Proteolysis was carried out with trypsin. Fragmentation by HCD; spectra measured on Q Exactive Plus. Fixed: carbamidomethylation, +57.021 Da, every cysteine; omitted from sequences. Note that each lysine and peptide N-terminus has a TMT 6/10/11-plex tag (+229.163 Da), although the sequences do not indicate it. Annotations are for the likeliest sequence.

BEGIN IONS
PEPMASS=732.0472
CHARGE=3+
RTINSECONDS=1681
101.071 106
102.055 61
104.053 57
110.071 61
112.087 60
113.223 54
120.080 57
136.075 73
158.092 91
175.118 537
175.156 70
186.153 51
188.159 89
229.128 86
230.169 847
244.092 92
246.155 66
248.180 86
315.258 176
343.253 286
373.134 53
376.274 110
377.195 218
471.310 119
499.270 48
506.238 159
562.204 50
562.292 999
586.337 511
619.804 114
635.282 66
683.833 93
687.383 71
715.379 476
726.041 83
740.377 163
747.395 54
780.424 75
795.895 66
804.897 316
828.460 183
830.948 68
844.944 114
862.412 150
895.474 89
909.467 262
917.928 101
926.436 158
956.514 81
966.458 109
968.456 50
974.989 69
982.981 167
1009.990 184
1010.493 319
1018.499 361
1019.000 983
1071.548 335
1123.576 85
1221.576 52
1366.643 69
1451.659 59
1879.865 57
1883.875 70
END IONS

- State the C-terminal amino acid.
  Residue: arginine (R).

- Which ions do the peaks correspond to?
  175.12 = y1, 246.16 = y2, 377.20 = y3, 506.24 = y4, 635.28 = y5, 1123.58 = y7, 562.29 = y7++, 619.80 = y8++, 683.83 = y9++, 740.38 = y10++, 804.90 = y11++, 862.41 = y12++, 926.44 = y13++, 343.25 = b1, 471.31 = b2, 586.34 = b3, 715.38 = b4, 828.46 = b5, 956.51 = b6, 1071.55 = b7, 780.42 = b9++, 844.94 = b10++, 909.47 = b11++, 974.99 = b12++, 158.09 = y1-NH3, 229.13 = y2-NH3, 1221.58 = y8-NH3, 795.90 = y11-H2O++, 917.93 = y13-NH3++, 315.26 = a1, 687.38 = a4, 726.04 = parent-H2O+++, 244.09 = QD internal, 373.13 = QDE internal, 101.07 = imm Q, 102.06 = imm E, 104.05 = imm M, 112.09 = imm R-NH3, 230.17 = cleaved tag

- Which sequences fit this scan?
  LQDEIQN[+0.9840]MKEEMAR (prob. 0.99)

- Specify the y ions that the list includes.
  y1, y2, y3, y4, y5, y7, y8, y9, y10, y11, y12 and y13.

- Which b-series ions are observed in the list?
  b1, b2, b3, b4, b5, b6, b7, b9, b10, b11 and b12.

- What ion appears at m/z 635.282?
  You are looking at y5 at m/z 635.282, which corresponds to the last 5 residues (EEMAR), charge 1+.